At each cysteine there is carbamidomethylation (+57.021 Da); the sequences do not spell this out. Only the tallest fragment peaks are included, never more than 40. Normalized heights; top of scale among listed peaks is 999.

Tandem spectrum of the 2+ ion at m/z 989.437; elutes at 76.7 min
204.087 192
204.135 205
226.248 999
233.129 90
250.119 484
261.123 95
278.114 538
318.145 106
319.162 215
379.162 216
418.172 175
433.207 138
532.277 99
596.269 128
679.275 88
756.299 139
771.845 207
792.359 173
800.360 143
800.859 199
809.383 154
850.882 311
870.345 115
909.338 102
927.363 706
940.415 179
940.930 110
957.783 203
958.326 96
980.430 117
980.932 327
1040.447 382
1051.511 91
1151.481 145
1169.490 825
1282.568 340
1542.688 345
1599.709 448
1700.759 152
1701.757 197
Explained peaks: 204.135 y2 +GK | 319.162 y3 +D | 433.207 y4 +N | 596.269 y5 +Y | 756.299 y6 +C | 870.345 y7 +N | 927.363 y8 +G | 1040.447 y9 +L | 1169.490 y10 +E | 1282.568 y11 +I | 1542.688 y13 +PY | 771.845 y13²⁺ | 1599.709 y14 +G | 800.360 y14²⁺ | 1700.759 y15 +T | 850.882 y15²⁺ | 278.114 b2 +NY | 379.162 b3 +T | 809.383 b7 | 1051.511 b9 +EL | 1151.481 y10-H2O | 418.172 b4-H2O | 679.275 b6-NH3 | 792.359 b7-NH3 | 250.119 a2 | 980.430 parent-H2O²⁺ | 980.932 parent-NH3²⁺ | 233.129 internal PY-CO | 261.123 internal PY | 318.145 internal GPY | 800.859 y14²⁺ M+1 | 1701.757 y15 M+1
Ranking:
  NYTGPYIELGNCYNDGK, probability 99%
Elemental formula: C86H124N22O30S
Calculated mass: 1976.8574 Da
Matched intensity: 80%
Measured neutral mass: 1976.859 Da

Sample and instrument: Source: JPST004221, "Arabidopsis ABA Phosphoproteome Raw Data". Species of origin: Arabidopsis thaliana. Sample conditions: strain: Col-0; genotype: wild type; material: root; treatment: abscisic acid (ABA); dose: 50 µM; time: 0 min; extract: phosphopeptide enrichment (HAMMOC). Proteins were proteolysed with trypsin. Instrument used: Q Exactive. Fragmentation used: HCD.